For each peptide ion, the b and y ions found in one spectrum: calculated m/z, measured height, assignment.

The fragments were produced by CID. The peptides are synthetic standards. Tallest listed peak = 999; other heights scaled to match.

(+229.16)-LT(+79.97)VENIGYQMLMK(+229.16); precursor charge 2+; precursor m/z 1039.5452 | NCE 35
343.254	140	b1
376.276	451	y1
507.316	193	y2
521.785	32	y6 2+
524.268	172	b2
606.838	75	y8 2+
620.400	150	y3
623.337	150	b3
663.859	64	y9 2+
728.380	54	y10 2+
751.441	290	y4
752.379	365	b4
777.915	64	y11 2+
866.422	311	b5
868.422	215	y12 2+
879.499	301	y5
979.506	547	b6
1042.563	64	y6
1099.584	999	y7
1199.591	129	b8
1212.668	247	y8
1326.711	515	y9
1327.650	322	b9
1455.754	623	y10
1458.690	75	b10
1554.822	741	y11
1571.774	97	b11
1702.815	129	b12
1735.836	43	y12

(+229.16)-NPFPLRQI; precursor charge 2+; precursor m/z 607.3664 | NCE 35
260.160	10	y2
344.213	559	b1
416.262	30	y3
441.266	40	b2
477.790	799	b6 2+
529.346	60	y4
541.819	300	b7 2+
588.334	410	b3
626.398	180	y5
685.387	20	b4
773.467	30	y6
798.471	160	b5
870.520	999	y7
954.572	20	b6

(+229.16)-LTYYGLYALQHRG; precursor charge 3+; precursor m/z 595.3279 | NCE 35
232.140	60	y2
249.133	30	y4 2+
305.675	80	y5 2+
341.193	120	y6 2+
343.254	20	b1
369.199	320	y3
422.725	220	y7 2+
444.302	30	b2
479.267	140	y8 2+
497.258	619	y4
507.778	110	y9 2+
589.309	20	y10 2+
607.365	230	b3
610.342	669	y5
681.379	819	y6
721.365	20	y12 2+
770.429	120	b4
776.922	110	b11 2+
827.450	819	b5
844.442	509	y7
940.534	999	b6
957.526	30	y8
1014.548	50	y9
1103.597	100	b7
1174.635	120	b8
1287.719	30	b9
1415.777	10	b10

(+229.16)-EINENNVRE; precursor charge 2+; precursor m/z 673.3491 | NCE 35
304.162	80	y2
359.213	999	b1
380.683	10	y6 2+
403.230	130	y3
437.704	10	y7 2+
472.297	979	b2
494.246	20	y8 2+
517.273	140	y4
586.340	859	b3
631.316	819	y5
715.382	639	b4
760.358	130	y6
829.425	240	b5
874.401	250	y7
943.468	350	b6
987.485	260	y8
1042.537	190	b7

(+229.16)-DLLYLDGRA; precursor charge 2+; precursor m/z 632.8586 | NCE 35
209.606	10	y4 2+
303.178	609	y3
345.197	140	b1
404.222	30	y7 2+
418.204	60	y4
458.281	100	b2
460.764	10	y8 2+
531.289	90	y5
571.365	330	b3
588.335	529	b8 2+
694.352	80	y6
734.429	200	b4
807.436	80	y7
847.513	140	b5
920.520	120	y8
962.540	999	b6
1019.561	40	b7

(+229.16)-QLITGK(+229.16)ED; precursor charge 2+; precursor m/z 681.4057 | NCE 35
358.229	500	b1
389.711	10	y5 2+
446.253	10	y6 2+
471.313	490	b2
502.795	30	y7 2+
550.366	330	b6 2+
584.397	490	b3
614.887	999	b7 2+
620.345	80	y3
677.367	50	y4
685.445	40	b4
742.466	60	b5
778.414	649	y5
891.498	440	y6
1004.583	480	y7
1099.724	30	b6
1228.767	10	b7

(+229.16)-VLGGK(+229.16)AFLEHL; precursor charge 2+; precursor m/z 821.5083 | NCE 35
269.161	40	y2
329.239	90	b1
398.203	20	y3
442.323	70	b2
457.315	20	b5 2+
492.834	30	b6 2+
499.344	120	b3
511.287	20	y4
556.366	20	b4
566.368	90	b7 2+
600.851	20	y9 2+
622.910	200	b8 2+
657.393	50	y10 2+
658.356	50	y5
687.431	869	b9 2+
729.393	40	y6
755.961	999	b10 2+
913.624	40	b5
984.661	60	b6
1086.651	10	y7
1131.729	70	b7
1143.672	40	y8
1200.694	120	y9
1244.813	90	b8
1313.778	110	y10
1373.856	180	b9

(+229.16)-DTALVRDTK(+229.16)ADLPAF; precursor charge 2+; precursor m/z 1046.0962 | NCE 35
630.366	10	b4
729.434	20	b5
729.938	30	b9 2+
765.456	40	b10 2+
823.477	999	y13 2+
874.001	220	y14 2+
879.512	200	b12 2+
885.536	20	b6
928.038	40	b13 2+
963.557	50	b14 2+
1000.562	100	b7
1091.630	60	y8
1644.932	20	b11
1645.948	10	y13
1758.016	10	b12

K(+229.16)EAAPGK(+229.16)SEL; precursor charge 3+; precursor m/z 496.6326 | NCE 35
279.676	10	b3 2+
315.195	90	b4 2+
430.258	999	y6 2+
465.777	40	y7 2+
558.345	70	b3
570.861	30	b7 2+
614.377	10	b8 2+
629.382	420	b4
859.509	70	y6

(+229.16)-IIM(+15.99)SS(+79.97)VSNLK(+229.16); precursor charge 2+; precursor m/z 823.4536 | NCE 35
343.254	799	b1
376.276	999	y1
395.255	20	y5 2+
456.338	609	b2
478.754	60	y6 2+
489.360	370	y2
522.270	30	y7 2+
595.788	30	y8 2+
603.374	619	b3
652.330	30	y9 2+
690.406	959	b4
789.503	929	y5
857.404	50	b5
956.473	190	b6
1043.505	200	b7
1157.547	150	b8
1190.569	210	y8
1270.632	450	b9
1303.653	220	y9

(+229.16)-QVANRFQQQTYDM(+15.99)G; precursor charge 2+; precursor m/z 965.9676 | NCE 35
358.229	30	b1
457.297	20	b2
528.334	30	b3
601.336	20	b8 2+
602.213	10	y5
642.377	20	b4
665.365	80	b9 2+
715.889	110	b10 2+
730.271	20	y6
797.420	130	b11 2+
798.478	50	b5
854.934	999	b12 2+
858.330	10	y7
928.452	60	b13 2+
945.547	30	b6
1073.605	50	b7
1201.664	40	b8
1329.723	30	b9
1430.770	20	b10
1474.638	10	y12

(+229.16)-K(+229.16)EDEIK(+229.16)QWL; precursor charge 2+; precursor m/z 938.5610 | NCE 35
587.428	164	b1
715.945	430	b6 2+
716.471	341	b2
779.974	885	b7 2+
803.498	215	y4
831.498	999	b3
873.014	797	b8 2+
916.582	228	y5
960.540	164	b4
1045.624	670	y6
1073.624	139	b5
1160.651	139	y7
1289.694	139	y8
1430.882	38	b6

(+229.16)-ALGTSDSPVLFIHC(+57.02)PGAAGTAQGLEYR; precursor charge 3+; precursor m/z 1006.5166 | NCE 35
301.207	20	b1
338.182	30	y2
414.291	20	b2
467.225	10	y3
471.313	60	b3
572.361	40	b4
637.330	40	y5
645.826	20	y13 2+
659.393	110	b5
725.841	40	y14 2+
765.389	30	y6
774.419	240	b6
784.438	210	b13 2+
794.370	140	y15 2+
836.426	40	y7
850.912	220	y16 2+
861.452	120	b7
864.453	350	b14 2+
924.446	40	y17 2+
937.474	30	y8
941.490	50	b16 2+
958.504	10	b8
977.009	80	b17 2+
980.989	50	y18 2+
994.495	90	y9
1012.527	10	b18 2+
1041.038	10	b19 2+
1057.573	170	b9
1065.532	100	y10
1079.049	40	y20 2+
1091.562	20	b20 2+
1122.565	220	y21 2+
1127.080	20	b21 2+
1136.569	60	y11
1170.657	140	b10
1191.110	40	b22 2+
1193.591	70	y12
1219.620	20	b23 2+
1223.595	20	y23 2+
1274.118	30	y24 2+
1276.162	30	b24 2+
1290.644	999	y13
1302.629	40	y25 2+
1317.725	180	b11
1340.684	120	b25 2+
1359.171	40	y26 2+
1422.215	40	b26 2+
1430.809	280	b12
1450.674	290	y14
1567.868	30	b13
1587.733	160	y15
1700.817	30	y16
1727.899	10	b14
1847.886	10	y17

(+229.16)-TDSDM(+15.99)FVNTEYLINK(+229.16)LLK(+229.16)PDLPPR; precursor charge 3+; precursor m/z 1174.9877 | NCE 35
369.224	50	y3
446.245	100	b2
482.309	699	y4
648.304	200	b4
694.388	350	y6
875.061	50	y11 2+
931.603	50	y12 2+
988.145	50	y13 2+
1041.476	50	b7
1051.646	150	y7
1069.677	150	y14 2+
1123.574	150	b15 2+
1134.198	100	y15 2+
1155.519	200	b8
1236.658	50	b17 2+
1241.744	100	y17 2+
1277.814	50	y9
1364.812	50	y19 2+
1385.609	100	b10
1415.287	799	b18 2+
1438.330	150	y20 2+
1521.327	999	b20 2+
1539.359	300	y22 2+
1577.869	150	b21 2+
1596.873	50	y23 2+
1749.115	50	y11